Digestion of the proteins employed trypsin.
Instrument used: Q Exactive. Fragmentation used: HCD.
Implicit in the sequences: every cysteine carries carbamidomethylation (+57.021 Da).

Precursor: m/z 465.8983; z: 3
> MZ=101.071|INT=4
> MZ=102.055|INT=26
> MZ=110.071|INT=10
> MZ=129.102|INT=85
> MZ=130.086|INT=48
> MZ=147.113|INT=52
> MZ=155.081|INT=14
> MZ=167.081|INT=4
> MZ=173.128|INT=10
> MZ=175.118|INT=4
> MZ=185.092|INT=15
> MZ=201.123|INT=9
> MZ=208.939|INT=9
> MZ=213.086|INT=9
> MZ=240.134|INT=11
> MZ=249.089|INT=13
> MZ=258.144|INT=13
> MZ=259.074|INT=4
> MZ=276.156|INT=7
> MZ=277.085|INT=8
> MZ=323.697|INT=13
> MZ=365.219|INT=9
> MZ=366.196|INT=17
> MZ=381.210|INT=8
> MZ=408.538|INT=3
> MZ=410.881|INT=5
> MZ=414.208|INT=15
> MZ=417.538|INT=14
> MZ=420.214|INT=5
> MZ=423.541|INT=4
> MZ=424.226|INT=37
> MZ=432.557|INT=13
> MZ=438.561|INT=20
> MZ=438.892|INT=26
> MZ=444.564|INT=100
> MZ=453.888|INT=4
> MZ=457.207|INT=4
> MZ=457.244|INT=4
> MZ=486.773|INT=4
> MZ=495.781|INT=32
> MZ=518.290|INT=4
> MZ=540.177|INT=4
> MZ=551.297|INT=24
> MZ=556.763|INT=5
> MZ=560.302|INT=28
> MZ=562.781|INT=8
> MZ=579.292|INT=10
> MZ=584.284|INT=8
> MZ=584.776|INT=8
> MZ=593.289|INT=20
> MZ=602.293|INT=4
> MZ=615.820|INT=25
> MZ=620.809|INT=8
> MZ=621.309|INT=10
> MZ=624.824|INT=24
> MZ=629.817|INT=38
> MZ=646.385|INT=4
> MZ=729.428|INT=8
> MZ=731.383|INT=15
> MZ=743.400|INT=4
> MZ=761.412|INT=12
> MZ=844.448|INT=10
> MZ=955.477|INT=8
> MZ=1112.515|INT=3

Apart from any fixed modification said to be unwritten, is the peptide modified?
Yep: oxidation on M1.

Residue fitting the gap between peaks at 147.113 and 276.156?
With a residue mass of 129.043, glutamate (E) matches the gap of 129.043.

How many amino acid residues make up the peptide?
11 residues in total.

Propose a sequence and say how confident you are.
M[+15.9949]EETKDRLTEK, probability 0.99

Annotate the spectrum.
102.055 = imm E, 129.102 = y1-H2O, 130.086 = y1-NH3, 147.113 = y1, 213.086 = b2-CH4SO, 249.089 = a2, 258.144 = y2-H2O, 259.074 = b2-H2O, 276.156 = y2, 277.085 = b2, 323.697 = y5++, 381.210 = y6++, 444.564 = prec-CH4SO+++, 486.773 = y8-H2O++, 495.781 = y8++, 551.297 = y9-H2O++, 560.302 = y9++, 615.820 = y10-H2O++, 624.824 = y10++, 646.385 = y5, 743.400 = y6-H2O, 761.412 = y6, 955.477 = b8-CH4SO

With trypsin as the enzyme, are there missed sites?
2 altogether: after K5 and R7.